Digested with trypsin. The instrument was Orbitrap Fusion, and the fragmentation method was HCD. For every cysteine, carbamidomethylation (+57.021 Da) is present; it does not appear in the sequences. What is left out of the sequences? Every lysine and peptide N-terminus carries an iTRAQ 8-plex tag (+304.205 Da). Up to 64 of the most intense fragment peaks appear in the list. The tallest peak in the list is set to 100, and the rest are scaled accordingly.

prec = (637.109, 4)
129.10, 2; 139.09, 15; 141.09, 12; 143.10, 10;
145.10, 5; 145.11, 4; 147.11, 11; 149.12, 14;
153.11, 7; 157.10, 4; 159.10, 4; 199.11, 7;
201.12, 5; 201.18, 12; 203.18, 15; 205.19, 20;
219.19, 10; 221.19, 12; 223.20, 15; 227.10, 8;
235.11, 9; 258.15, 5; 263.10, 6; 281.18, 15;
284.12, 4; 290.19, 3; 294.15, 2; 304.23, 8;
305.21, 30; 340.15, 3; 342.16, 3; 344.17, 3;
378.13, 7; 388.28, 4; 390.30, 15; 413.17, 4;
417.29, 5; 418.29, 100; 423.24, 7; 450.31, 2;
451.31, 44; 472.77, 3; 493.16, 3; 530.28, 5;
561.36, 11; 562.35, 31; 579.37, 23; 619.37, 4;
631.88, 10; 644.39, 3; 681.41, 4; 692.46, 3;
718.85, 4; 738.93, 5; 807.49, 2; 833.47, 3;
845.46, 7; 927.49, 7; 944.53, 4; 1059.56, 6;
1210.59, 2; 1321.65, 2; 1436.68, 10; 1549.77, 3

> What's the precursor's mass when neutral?
Neutral mass: 2544.407 Da; formula: (m/z − 1.00728) × 4.

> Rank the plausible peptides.
#1 IPEGEKVDFDDIQK - 0.99

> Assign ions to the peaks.
m/z 451.31: y1
m/z 579.37: y2
m/z 290.19: y2++
m/z 692.46: y3
m/z 807.49: y4
m/z 418.29: b1
m/z 644.39: b3
m/z 631.88: b6++
m/z 681.41: b7++
m/z 738.93: b8++
m/z 927.49: b11++
m/z 561.36: y2-H2O
m/z 562.35: y2-NH3
m/z 390.30: a1
m/z 284.12: int. PEG
m/z 378.13: int. DFD
m/z 413.17: int. PEGE
m/z 493.16: int. DFDD
m/z 619.37: int. GEK
m/z 845.46: int. PEGEK
m/z 944.53: int. PEGEKV

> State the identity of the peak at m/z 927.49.
m/z 927.49 is b11++: the first 11 residues (IPEGEKVDFDD), charge 2+.